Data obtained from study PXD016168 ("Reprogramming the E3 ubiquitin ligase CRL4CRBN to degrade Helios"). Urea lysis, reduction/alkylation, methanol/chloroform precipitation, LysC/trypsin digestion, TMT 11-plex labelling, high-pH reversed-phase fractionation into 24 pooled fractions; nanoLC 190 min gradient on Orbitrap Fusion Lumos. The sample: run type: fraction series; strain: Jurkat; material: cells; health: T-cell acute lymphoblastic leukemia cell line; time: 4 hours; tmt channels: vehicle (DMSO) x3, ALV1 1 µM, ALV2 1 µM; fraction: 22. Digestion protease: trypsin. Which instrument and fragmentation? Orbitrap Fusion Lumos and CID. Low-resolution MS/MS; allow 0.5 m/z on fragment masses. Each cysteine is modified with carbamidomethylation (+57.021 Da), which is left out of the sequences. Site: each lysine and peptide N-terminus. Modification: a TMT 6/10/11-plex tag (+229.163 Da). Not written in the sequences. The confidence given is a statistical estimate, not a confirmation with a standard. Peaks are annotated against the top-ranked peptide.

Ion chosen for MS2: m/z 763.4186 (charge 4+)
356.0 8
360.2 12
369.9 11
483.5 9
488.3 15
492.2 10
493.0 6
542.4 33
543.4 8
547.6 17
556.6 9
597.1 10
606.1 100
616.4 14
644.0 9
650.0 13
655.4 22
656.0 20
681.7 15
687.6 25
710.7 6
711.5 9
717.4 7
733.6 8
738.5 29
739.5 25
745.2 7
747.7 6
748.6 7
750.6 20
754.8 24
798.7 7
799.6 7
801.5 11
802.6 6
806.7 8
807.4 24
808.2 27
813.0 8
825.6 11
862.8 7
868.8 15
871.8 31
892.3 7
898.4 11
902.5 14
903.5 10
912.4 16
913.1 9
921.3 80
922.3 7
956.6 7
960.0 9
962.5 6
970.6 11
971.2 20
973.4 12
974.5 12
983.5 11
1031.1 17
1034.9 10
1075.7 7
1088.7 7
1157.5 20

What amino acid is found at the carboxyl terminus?
The residue is arginine (R).

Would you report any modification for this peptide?
None to report.

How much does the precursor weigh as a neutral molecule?
Subtract 1.00728 from the m/z and multiply the result by 4: 3049.645 Da.

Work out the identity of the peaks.
360.2: y3
488.3: y4
542.4: b3
543.4: b3 isotope
606.1: b10^2+
616.4: y5
738.5: b5
801.5: y7
802.6: y7 isotope
807.4: y15^2+
825.6: b6
868.8: b15^2+
871.8: y16^2+
902.5: y8
903.5: y8 isotope
921.3: y17^2+
956.6: y9-NH3
970.6: y18^2+
973.4: y9
1034.9: y19^2+
1157.5: y22^2+

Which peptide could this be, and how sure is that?
LAQPVSGTQVVQGQIQTLATNAQQGQR (prob. 99%)

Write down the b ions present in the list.
b3, b5, b6, b10 and b15.

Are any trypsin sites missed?
It has none.

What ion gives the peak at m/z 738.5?
m/z 738.5 is b5: the first 5 residues (LAQPV), charge 1+.

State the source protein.
Nuclear transcription factor Y subunit gamma (NFYC, Q13952), residues 253 to 279.